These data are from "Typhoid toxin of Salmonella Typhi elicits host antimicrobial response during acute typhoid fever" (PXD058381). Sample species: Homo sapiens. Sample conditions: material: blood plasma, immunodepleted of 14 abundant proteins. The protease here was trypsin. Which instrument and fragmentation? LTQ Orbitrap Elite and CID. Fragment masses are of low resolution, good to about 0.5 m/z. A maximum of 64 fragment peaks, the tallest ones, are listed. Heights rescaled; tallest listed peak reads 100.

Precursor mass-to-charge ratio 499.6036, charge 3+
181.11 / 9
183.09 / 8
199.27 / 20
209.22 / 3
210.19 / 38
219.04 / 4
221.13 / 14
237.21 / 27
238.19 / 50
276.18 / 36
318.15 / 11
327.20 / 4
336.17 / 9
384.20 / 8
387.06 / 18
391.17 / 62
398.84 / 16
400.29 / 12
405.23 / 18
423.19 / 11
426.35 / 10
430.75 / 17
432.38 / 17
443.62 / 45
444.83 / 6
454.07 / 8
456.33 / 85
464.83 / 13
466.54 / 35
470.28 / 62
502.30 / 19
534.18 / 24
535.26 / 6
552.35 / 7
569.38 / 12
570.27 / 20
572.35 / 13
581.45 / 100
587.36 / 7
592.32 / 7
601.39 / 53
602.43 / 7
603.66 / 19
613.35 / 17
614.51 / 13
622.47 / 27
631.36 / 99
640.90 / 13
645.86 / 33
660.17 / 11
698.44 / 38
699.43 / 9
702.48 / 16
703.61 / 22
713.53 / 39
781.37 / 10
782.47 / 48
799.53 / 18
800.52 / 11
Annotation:
502.30: y4
601.39: y5
702.48: y6
799.53: y7
400.29: y7²⁺
581.45: y10²⁺
237.21: b2
336.17: b3
423.19: b4
570.27: b5
698.44: b6
534.18: b10²⁺
219.04: b2-H2O
405.23: b4-H2O
552.35: b5-H2O
209.22: a2
602.43: y5+i
800.52: y7+i
Potential peptides:
#1 (+27.99)-AHVSFKPTVAQQR - 80%
#2 none of these - 20%
Neutral mass: 1495.789 Da